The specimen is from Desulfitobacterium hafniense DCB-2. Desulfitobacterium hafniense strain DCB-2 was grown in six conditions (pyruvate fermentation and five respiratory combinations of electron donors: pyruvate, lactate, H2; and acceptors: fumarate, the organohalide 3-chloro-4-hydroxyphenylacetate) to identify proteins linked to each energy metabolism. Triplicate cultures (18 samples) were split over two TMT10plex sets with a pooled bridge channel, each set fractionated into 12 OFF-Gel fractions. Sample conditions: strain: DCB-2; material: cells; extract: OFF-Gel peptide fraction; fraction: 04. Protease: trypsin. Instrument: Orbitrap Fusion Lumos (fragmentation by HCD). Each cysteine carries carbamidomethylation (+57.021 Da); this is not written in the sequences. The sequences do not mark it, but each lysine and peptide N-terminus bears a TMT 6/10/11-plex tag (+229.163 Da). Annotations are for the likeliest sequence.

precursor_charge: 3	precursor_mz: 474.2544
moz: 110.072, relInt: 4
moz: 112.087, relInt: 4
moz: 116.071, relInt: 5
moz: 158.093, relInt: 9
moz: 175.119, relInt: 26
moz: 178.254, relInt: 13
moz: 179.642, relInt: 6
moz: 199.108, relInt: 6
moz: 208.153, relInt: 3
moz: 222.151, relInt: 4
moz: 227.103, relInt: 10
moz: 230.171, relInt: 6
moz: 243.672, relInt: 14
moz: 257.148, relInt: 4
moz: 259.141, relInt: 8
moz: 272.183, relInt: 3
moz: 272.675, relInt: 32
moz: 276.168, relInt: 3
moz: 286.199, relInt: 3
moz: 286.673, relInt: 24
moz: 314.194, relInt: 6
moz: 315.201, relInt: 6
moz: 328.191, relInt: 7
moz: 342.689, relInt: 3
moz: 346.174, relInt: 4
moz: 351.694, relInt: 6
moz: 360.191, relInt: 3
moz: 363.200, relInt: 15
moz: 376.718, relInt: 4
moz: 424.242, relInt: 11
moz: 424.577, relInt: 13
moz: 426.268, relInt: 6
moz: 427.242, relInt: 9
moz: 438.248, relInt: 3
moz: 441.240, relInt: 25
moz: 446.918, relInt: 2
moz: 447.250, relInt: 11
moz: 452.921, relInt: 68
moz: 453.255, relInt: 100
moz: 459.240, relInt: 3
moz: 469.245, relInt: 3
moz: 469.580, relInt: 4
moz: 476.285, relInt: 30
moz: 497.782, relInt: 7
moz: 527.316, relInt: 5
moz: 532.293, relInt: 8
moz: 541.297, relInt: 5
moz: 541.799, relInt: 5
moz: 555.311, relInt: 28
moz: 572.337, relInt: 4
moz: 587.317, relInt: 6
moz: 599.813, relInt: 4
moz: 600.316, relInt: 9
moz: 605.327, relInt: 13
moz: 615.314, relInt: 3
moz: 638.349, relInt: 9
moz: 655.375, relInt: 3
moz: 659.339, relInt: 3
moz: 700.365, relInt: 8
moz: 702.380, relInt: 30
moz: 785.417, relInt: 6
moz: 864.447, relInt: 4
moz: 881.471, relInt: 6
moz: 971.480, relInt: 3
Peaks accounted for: 175.119: y_1+ +R; 276.168: y_2+ +T; 363.200: y_3+ +S; 476.285: y_4+ +L; 605.327: y_5+ +E; 702.380: y_6+ +P; 351.694: y_6++; 222.151: b_2++ +RG; 572.337: b_3+ +E; 286.673: b_3++; 360.191: b_4++ +M(+15.99); 158.093: y_1-NH3+; 259.141: y_2-NH3+; 346.174: y_3-NH3+; 587.317: y_5-H2O+; 342.689: y_6-H2O++; 785.417: y_7-CH4SO+; 971.480: y_9-CH4SO+; 426.268: b_2-NH3+; 555.311: b_3-NH3+; 655.375: b_4-CH4SO+; 881.471: b_6-CH4SO+; 615.314: b_9-NH3++; 452.921: precursor-CH4SO+++; 112.087: Imm-R-NH3; 230.171: intact tag; 453.255: precursor-CH4SO+++ iso1
Top candidate: RGEM(+15.99)PELSTR
Chance of being right: 0.99
Formula: C55[13C]4H102N17[15N]O20S
Share of listed intensity explained: 60%
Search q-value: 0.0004
Protein's organism: Desulfitobacterium hafniense